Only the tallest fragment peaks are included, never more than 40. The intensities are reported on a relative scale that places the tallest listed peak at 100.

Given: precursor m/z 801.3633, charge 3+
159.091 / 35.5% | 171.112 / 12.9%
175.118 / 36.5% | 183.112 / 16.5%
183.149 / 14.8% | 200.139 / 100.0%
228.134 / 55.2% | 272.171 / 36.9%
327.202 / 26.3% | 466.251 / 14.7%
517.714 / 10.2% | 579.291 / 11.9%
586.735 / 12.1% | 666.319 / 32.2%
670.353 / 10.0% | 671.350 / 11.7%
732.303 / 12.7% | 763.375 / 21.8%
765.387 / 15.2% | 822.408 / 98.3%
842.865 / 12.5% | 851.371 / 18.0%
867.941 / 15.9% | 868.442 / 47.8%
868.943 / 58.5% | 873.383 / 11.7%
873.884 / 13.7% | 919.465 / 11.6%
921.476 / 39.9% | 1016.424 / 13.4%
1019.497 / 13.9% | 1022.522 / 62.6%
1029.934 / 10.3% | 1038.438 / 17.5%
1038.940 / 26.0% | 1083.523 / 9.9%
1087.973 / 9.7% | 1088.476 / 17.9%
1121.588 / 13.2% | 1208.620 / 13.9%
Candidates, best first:
1) NLVSQDPVQC[+57.0215]SVTVGVSQFER and an iron(III) ion in place of three protons (+52.911 Da), position not fixed by the fragments [90%]
Precursor neutral mass: 2401.068 Da
Peak assignments: y1 at 175.118; y4 at 579.291; y5 at 666.319; y6 at 765.387; y7 at 822.408; y8 at 921.476; y9 at 1022.522; y10 at 1121.588; y11 at 1208.620; y18++ at 1038.438; y19++ at 1087.973; b2 at 228.134; b3 at 327.202; a2 at 200.139; y18++ isotope at 1038.940; y19++ isotope at 1088.476

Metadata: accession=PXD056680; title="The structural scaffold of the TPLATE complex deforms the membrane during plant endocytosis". The analysed material came from Arabidopsis thaliana. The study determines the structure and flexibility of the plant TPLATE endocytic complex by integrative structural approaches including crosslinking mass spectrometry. Purified TPLATE complex crosslinked with DSSO in solution, reduced, alkylated, Trypsin/LysC digested; nanoLC on 50 cm μPAC C18 column, Orbitrap Fusion Lumos data-dependent acquisition with stepped HCD. Cleaved with trypsin.